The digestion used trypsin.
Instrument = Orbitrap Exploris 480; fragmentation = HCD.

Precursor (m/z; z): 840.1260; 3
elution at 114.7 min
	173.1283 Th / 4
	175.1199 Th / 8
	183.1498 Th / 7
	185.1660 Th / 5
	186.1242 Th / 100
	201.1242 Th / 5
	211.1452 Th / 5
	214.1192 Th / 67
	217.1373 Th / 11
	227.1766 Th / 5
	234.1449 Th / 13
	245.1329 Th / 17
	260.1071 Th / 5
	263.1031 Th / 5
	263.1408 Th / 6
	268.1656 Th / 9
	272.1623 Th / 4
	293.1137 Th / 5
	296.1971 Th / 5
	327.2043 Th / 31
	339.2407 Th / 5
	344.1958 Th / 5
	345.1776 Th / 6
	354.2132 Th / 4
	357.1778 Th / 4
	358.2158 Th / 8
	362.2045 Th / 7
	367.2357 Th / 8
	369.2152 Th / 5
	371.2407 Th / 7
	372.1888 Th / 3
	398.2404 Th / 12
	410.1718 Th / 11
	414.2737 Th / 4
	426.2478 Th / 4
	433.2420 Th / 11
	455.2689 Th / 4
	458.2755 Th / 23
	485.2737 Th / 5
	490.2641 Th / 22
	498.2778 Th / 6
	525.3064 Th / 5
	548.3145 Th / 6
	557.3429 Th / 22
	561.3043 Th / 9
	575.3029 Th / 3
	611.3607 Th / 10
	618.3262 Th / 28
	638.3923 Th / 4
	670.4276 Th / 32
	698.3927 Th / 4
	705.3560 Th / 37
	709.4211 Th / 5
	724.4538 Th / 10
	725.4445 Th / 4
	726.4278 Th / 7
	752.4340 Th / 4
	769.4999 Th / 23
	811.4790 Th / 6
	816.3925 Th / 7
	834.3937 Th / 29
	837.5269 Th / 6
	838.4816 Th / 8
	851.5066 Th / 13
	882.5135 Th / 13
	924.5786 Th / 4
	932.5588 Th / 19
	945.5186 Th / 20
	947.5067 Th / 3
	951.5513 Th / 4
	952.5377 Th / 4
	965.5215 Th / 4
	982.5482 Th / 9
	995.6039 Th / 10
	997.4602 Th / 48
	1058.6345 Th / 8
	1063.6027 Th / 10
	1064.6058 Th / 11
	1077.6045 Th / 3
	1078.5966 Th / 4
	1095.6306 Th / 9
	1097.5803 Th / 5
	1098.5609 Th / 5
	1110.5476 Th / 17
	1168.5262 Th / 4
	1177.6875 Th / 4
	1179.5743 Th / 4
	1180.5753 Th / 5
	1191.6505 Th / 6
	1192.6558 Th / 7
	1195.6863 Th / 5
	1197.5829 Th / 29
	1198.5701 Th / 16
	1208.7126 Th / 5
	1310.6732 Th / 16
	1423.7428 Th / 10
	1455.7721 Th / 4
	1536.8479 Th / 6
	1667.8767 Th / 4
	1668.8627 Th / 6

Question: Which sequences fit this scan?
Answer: NVIASPLGVMLLLSLYESGAGAQSK
Confidence in the match: secure
Lower-ranked matches: none found

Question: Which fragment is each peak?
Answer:
y2 +SK	234.1449
y3 +Q	362.2045
y4 +A	433.2420
y5 +G	490.2641
y6 +A	561.3043
y7 +G	618.3262
y8 +S	705.3560
y9 +E	834.3937
y10 +Y	997.4602
y11 +L	1110.5476
y12 +S	1197.5829
y13 +L	1310.6732
y14 +L	1423.7428
y15 +L	1536.8479
y16 +M	1667.8767
b2 +NV	214.1192
b3 +I	327.2043
b4 +A	398.2404
b5 +S	485.2737
b8 +PLG	752.4340
b9 +V	851.5066
b10 +M	982.5482
b11 +L	1095.6306
b12 +L	1208.7126
y3-H2O	344.1958
y3-NH3	345.1776
y9-H2O	816.3925
y12-H2O	1179.5743
b10-NH3	965.5215
b11-H2O	1077.6045
b11-NH3	1078.5966
a2	186.1242
internal-LS-CO	173.1283
internal-PL-CO	183.1498
internal-LS	201.1242
internal-PL	211.1452
internal-ML-CO	217.1373
internal-LL	227.1766
internal-ML	245.1329
internal-PLG	268.1656
internal-IAS	272.1623
internal-YE	293.1137
internal-MLL	358.2158
internal-PLGV	367.2357
internal-IASP	369.2152
internal-PLGVM	498.2778
internal-PLGVML	611.3607
y12-H2O M+1	1180.5753